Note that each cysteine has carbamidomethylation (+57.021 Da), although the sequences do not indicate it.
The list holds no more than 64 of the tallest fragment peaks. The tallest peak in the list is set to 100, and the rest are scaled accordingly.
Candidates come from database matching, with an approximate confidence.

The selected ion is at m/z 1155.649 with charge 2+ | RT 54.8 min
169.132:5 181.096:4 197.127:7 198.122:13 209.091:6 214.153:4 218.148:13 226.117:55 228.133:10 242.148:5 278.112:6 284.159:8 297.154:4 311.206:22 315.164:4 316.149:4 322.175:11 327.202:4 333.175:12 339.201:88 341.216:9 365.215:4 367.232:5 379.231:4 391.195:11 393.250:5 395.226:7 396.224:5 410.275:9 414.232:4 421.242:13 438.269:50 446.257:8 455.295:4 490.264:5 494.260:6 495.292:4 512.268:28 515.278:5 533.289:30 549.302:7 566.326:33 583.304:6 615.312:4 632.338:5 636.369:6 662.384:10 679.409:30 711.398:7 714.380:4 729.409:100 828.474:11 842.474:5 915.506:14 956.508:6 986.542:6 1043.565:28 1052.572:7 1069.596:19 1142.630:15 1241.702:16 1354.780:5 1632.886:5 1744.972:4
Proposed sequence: [+26.0157]-QALVQIYNIVVGASVPVSLDAK (90%)
Mods: an acetaldehyde adduct on the N-terminus
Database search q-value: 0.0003
Neutral mass: 2309.283 Da
Order not shown by the fragments: Q1-A2, P16-V17, A21-K22
Marked peaks:
y2: 218.148
y3: 333.175
y4: 446.257
y5: 533.289
y7: 729.409
y8: 828.474
y9: 915.506
y10: 986.542
y11: 1043.565
y12: 1142.630
y13: 1241.702
y14: 1354.780
y17: 1744.972
b2: 226.117
b3: 339.201
b4: 438.269
b5: 566.326
b6: 679.409
b7: 842.474
b8: 956.508
b9: 1069.596
y3-H2O: 315.164
y3-NH3: 316.149
y5-H2O: 515.278
y7-H2O: 711.398
b2-NH3: 209.091
b3-NH3: 322.175
b4-NH3: 421.242
b5-NH3: 549.302
b6-NH3: 662.384
b9-NH3: 1052.572
a2: 198.122
a3: 311.206
a4: 410.275
int. VP-CO: 169.132
int. VP: 197.127
int. QI-CO: 214.153
int. VQ: 228.133
int. QI: 242.148
int. YN: 278.112
int. SVP: 284.159
int. NIV: 327.202
int. LVQ: 341.216
int. IYN: 391.195
int. YNIV: 490.264
int. PVSLD: 512.268
int. PVSLDA: 583.304

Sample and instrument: The origin of the sample is Flavobacterium johnsoniae UW101. Sample details: strain: UW101; material: soluble fraction; extract: SDS-PAGE gel bands, trypsin digest. The peptides result from digestion with trypsin. Instrument = Orbitrap Fusion Lumos.